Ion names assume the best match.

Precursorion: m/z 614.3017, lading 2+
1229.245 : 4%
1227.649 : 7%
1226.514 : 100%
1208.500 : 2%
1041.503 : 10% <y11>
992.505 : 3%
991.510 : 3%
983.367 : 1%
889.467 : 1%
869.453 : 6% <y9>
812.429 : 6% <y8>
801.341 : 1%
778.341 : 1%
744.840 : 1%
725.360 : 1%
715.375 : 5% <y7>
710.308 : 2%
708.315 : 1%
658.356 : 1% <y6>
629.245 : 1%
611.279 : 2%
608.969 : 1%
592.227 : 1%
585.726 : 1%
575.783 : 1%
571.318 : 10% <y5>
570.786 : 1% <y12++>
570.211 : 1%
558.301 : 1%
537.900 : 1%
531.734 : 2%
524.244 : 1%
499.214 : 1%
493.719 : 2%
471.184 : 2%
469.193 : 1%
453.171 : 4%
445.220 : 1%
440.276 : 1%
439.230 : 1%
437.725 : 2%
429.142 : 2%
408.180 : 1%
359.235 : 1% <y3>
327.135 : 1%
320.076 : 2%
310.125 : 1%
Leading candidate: SVN(deam)GGPGSPDLAR
Est. probability: 98%
Theoretical neutral mass: 1226.5891 Da
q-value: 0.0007
From protein: Protocadherin-7 (PCDH7, O60245)
Location: 982-994
Protein's organism: Homo sapiens
Neutral mass: 1226.589 Da
Stretches of unproven order: N3-G4, P9-D10, L11-R13

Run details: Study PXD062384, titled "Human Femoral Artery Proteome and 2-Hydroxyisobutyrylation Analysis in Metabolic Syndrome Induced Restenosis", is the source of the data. Sample from Homo sapiens. Tissue ground in liquid nitrogen, lysed in Triton X-100 buffer with protease inhibitors, acetone precipitated, trypsin digested, reduced and alkylated, desalted on Strata X SPE; Khib peptide enrichment for the modification analysis; timsTOF Pro LC-MS/MS. Digestion: trypsin. Measured on timsTOF Pro. The peak lists were processed by MaxQuant, which moves fragments of known charge to their 1+ m/z.